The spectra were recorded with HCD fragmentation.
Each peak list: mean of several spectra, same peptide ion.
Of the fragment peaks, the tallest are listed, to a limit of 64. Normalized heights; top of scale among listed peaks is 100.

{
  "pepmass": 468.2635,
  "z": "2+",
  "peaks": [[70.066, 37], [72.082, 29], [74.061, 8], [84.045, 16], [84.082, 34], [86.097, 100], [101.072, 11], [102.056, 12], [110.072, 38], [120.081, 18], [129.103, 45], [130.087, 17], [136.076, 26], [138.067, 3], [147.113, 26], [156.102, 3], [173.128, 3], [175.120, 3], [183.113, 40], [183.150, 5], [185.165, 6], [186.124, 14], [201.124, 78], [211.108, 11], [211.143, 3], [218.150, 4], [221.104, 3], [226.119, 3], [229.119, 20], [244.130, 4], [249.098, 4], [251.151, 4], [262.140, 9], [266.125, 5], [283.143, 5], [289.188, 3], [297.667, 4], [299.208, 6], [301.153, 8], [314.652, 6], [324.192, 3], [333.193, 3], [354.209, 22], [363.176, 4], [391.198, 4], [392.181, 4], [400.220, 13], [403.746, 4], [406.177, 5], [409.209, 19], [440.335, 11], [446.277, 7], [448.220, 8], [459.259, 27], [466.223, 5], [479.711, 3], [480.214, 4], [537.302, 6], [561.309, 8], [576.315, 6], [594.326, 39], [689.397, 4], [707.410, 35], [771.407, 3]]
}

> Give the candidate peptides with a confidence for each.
{"EVLGKFDK": "99%"}

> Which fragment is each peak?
{"V immonium": 72.082, "E-18 immonium": 84.045, "K-17 immonium": 84.082, "L/I immonium": 86.097, "a1": 102.056, "F immonium": 120.081, "y1-18": 129.103, "y1-17": 130.087, "y1": 147.113, "internal GK": 186.124, "a2": 201.124, "b2-18": 211.108, "b2": 229.119, "y2-18": 244.130, "y2": 262.140, "y5^2": 297.667, "internal LGK": 299.208, "b3-18": 324.192, "internal GKF": 333.193, "y6^2": 354.209, "y3-18": 391.198, "y3-17": 392.181, "y7^2": 403.746, "y3": 409.209, "internal LGKF": 446.277, "internal GKFD": 448.220, "p-18^2": 459.259, "y4": 537.302, "y5-18": 576.315, "y5": 594.326, "y6-18": 689.397, "y6": 707.410, "b7-18": 771.407}